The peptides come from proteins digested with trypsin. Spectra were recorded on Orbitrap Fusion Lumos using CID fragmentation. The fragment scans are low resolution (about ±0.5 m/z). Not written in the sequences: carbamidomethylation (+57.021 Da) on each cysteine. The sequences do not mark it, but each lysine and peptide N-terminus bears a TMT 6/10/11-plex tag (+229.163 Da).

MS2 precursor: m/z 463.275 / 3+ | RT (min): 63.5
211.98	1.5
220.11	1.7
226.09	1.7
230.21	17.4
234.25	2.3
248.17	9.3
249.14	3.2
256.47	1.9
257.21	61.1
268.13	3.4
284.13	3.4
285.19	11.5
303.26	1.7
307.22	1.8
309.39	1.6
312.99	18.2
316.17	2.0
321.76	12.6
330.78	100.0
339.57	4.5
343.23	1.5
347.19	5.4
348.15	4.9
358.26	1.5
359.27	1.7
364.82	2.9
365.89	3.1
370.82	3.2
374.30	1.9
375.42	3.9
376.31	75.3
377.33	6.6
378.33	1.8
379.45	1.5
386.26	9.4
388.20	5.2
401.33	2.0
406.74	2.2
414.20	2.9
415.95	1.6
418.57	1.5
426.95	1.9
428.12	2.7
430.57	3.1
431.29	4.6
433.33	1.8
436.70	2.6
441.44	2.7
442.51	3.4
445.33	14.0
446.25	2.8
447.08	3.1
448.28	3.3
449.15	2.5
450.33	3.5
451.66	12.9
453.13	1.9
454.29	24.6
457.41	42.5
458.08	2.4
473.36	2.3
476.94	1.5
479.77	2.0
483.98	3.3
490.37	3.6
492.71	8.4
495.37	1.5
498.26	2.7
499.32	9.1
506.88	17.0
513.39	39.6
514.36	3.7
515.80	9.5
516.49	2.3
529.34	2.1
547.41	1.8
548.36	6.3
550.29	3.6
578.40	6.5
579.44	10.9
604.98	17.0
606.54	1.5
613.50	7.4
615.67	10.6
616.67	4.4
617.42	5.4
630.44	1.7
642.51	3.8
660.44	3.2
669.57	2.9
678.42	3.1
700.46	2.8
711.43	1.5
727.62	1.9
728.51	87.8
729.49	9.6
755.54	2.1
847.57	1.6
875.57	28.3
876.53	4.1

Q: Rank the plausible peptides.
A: GVLNDFHK
Estimated confidence: confident, 99%

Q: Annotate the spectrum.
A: 330.78: y3^2, 728.51: b5, 376.31: y1, 257.21: y2^2, 457.41: p-H2O^3, 513.39: y2, 875.57: b6, 506.88: b7^2, 445.33: y5^2, 729.49: b5+i, 386.26: b2, 499.32: b3, 613.50: b4, 377.33: y1+i, 876.53: b6+i, 514.36: y2+i, 660.44: y3

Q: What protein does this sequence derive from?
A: Protein Jumonji (JARID2, Q92833), residues 805 to 812.

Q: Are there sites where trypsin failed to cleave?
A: No missed sites.